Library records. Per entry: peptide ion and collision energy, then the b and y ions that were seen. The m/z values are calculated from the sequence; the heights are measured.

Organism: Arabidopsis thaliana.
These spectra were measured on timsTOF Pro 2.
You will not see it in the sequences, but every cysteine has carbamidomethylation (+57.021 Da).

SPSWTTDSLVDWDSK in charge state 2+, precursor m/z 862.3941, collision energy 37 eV
234.145 55 y2
458.203 52 b4
535.251 69 y4
559.251 72 b5
650.278 56 y5
749.346 70 y6
862.358 100 b8
862.430 80 y7
949.463 48 y8
1064.490 85 y9
1165.537 97 y10
1266.585 87 y11
1452.664 27 y12

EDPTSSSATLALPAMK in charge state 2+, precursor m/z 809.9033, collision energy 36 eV
446.243 68 y4
559.327 46 y5
630.364 17 y6
743.448 26 y7
775.310 37 b8
844.496 24 y8
876.358 78 b9
915.533 60 y9
1002.565 44 y10
1060.479 100 b11
1089.597 50 y11
1173.563 59 b12
1176.629 58 y12

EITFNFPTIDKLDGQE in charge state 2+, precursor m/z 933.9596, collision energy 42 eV
276.119 48 y2
344.182 53 b3
491.250 57 b4
561.251 52 y5
605.293 26 b5
689.346 32 y6
752.361 51 b6
804.373 100 y7
917.457 69 y8
1018.505 47 y9
1063.546 21 b9
1115.558 67 y10
1262.626 30 y11
1306.668 45 b11
1376.669 19 y12
1624.785 19 y14

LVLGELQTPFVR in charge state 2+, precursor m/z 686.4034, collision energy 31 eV
326.244 100 b3
383.265 86 b4
512.308 75 b5
518.309 78 y4
619.356 61 y5
625.392 73 b6
747.415 86 y6
753.451 89 b7
854.498 60 b8
860.499 72 y7
989.541 31 y8
1046.563 76 y9
1159.647 70 y10

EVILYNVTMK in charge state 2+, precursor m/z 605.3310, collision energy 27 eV
278.153 99 y2
592.312 77 y5
755.376 84 y6
868.460 100 y7
981.544 19 y8

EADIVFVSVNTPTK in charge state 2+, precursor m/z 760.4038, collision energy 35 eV
316.114 100 b3
345.213 92 y3
429.198 42 b4
528.266 18 b5
560.304 55 y5
659.372 56 y6
675.335 62 b6
746.404 68 y7
774.403 6 b7
845.473 26 y8
861.435 69 b8
992.541 55 y9
1091.609 49 y10
1175.594 35 b11

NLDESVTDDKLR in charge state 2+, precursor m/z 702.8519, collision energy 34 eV
559.236 49 b5
646.352 100 y5
747.400 79 y6
846.468 50 y7
933.500 33 y8
1062.543 38 y9
1177.570 37 y10

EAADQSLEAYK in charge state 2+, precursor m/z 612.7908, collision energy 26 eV
310.176 35 y2
381.213 76 y3
387.151 24 b4
510.256 100 y4
623.340 38 y5
710.372 28 y6
838.430 34 y7
915.405 34 b9
953.457 43 y8
1024.495 32 y9
1095.532 4 y10